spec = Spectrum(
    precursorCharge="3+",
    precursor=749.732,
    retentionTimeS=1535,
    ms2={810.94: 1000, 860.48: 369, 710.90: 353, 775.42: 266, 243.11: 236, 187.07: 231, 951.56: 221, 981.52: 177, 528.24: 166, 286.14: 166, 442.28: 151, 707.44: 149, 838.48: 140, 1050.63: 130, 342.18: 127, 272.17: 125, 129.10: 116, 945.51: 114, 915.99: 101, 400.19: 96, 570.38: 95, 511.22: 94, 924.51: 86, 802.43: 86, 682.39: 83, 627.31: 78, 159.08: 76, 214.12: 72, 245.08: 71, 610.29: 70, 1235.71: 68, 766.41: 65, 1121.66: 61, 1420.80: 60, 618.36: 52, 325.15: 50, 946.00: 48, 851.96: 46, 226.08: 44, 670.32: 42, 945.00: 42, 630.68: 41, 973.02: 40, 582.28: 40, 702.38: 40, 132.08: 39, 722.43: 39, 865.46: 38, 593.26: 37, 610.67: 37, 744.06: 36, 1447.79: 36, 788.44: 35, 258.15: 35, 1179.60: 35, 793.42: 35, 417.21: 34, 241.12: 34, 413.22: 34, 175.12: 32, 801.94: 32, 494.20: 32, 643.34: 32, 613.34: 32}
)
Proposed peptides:
  DAVNQVAEGGANAVLMHKGLPR (0.99)
Modified residues: none | Elemental formula: C95H159N31O30S | Monoisotopic mass: 2246.1590 Da | Intensity explained: 83% | Bonds covered: 18 of 21 | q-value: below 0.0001 | Protein: 2-amino-3,7-dideoxy-D-threo-hept-6-ulosonate synthase (C3Y92_17720, A0A4P6HNZ3) | Residues: 42-63 | Observed mass: 2246.174 Da | Order not fixed by the main ion series: D1-A2, G10-A11, G19-L20
Peak assignments: 175.12 y1 | 272.17 y2 | 442.28 y4 | 570.38 y5 | 707.44 y6 | 838.48 y7 | 951.56 y8 | 1050.63 y9 | 1121.66 y10 | 1235.71 y11 | 618.36 y11++ | 682.39 y13++ | 1420.80 y14 | 710.90 y14++ | 775.42 y15++ | 810.94 y16++ | 860.48 y17++ | 924.51 y18++ | 981.52 y19++ | 187.07 b2 | 286.14 b3 | 400.19 b4 | 528.24 b5 | 627.31 b6 | 702.38 y14-NH3++ | 766.41 y15-H2O++ | 801.94 y16-H2O++ | 802.43 y16-NH3++ | 851.96 y17-NH3++ | 915.99 y18-NH3++ | 973.02 y19-NH3++ | 511.22 b5-NH3 | 610.29 b6-NH3 | 159.08 a2 | 258.15 a3 | 744.06 precursor-NH3+++ | 214.12 internal VN | 243.11 internal NQ | 342.18 internal VNQ | 413.22 internal AVNQ

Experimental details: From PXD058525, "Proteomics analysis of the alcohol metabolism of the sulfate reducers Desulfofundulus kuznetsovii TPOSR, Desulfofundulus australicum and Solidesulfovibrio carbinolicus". Sample details: material: cells; genotype: wild type; treatment: electron donor: ethanol; dose: 20 mM; medium: sulfate basal medium with cobalt and vitamin B12; time: mid-exponential phase. For digestion, trypsin was used. The measurements used Orbitrap Exploris 480 as the mass spectrometer and HCD for fragmentation.